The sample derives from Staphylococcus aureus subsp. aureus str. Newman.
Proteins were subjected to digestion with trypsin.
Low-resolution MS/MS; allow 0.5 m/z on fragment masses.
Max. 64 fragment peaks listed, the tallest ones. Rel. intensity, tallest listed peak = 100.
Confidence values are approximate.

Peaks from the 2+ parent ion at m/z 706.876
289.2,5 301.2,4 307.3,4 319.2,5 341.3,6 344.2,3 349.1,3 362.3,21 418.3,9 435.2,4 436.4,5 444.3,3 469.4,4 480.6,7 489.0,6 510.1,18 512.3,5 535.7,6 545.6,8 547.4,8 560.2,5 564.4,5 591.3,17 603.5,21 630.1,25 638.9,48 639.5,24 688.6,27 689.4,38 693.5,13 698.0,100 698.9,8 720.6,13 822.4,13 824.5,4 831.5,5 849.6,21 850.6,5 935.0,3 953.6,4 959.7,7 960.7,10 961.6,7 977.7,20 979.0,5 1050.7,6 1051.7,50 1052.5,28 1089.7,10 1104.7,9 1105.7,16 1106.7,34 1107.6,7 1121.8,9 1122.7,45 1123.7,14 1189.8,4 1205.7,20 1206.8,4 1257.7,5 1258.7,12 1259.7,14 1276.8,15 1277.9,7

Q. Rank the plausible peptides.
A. K[Label:13C(6)15N(2)]AVEQEENDAK[Label:13C(6)15N(2)]K[Label:13C(6)15N(2)]
Probability correct: 0.99
Alternatives: nothing close

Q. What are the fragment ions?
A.
698.0,parent-H2O²⁺
1051.7,b9
638.9,y11²⁺
1122.7,b10
1106.7,y9
1052.5,b9 M+1
630.1,b11²⁺ or y11-H2O²⁺
849.6,y7
362.3,y3
603.5,y10²⁺
1205.7,y10
977.7,y8
591.3,y5
1105.7,b10-NH3
1276.8,y11
1259.7,y11-NH3
1123.7,b10 M+1
720.6,y6
693.5,b6
822.4,b7
1258.7,b11
1089.7,y9-NH3
960.7,y8-NH3
418.3,b4-H2O
1104.7,b10-H2O
547.4,b5-NH3
959.7,y8-H2O
961.6,y8-NH3 M+1
1107.6,y9 M+1
1277.9,y11 M+1
436.4,b4
289.2,b3-H2O
564.4,b5
831.5,y7-H2O
850.6,y7 M+1
307.3,b3
1206.8,y10 M+1

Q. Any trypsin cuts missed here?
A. None.

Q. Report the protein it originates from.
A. Small ribosomal subunit protein bS1 (rpsA, Q99U14), residues 173 to 184.